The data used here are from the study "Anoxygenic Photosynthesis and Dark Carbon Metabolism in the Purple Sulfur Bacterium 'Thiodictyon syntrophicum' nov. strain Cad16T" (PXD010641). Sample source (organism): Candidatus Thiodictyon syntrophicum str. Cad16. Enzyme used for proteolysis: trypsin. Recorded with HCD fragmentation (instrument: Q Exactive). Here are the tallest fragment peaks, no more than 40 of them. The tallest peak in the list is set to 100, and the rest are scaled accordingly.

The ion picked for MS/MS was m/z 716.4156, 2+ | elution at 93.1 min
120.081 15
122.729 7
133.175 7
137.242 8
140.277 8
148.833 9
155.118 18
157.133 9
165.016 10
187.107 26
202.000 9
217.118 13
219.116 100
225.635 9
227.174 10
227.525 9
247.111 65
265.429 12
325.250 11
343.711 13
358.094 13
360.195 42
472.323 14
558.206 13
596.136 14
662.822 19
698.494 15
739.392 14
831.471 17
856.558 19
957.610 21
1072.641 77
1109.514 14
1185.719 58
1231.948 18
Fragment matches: 472.323 is y4 | 698.494 is y6 +II | 856.558 is y8 +SA | 957.610 is y9 +T | 1072.641 is y10 +D | 1185.719 is y11 +I | 247.111 is b2 +M(ox)V | 360.195 is b3 +I | 219.116 is a2 | 227.174 is internal II
Match: M(ox)VIDTSAIIAILR
How sure: high, 99%
Could also be: none
Chemical formula: C63H114N16O19S; Calculated monoisotopic mass: 1430.8167 Da; Error: -0.0 ppm; Matched intensity: 57%; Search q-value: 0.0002; Order taken from the database: M1-V2, S6-A7, A10-R13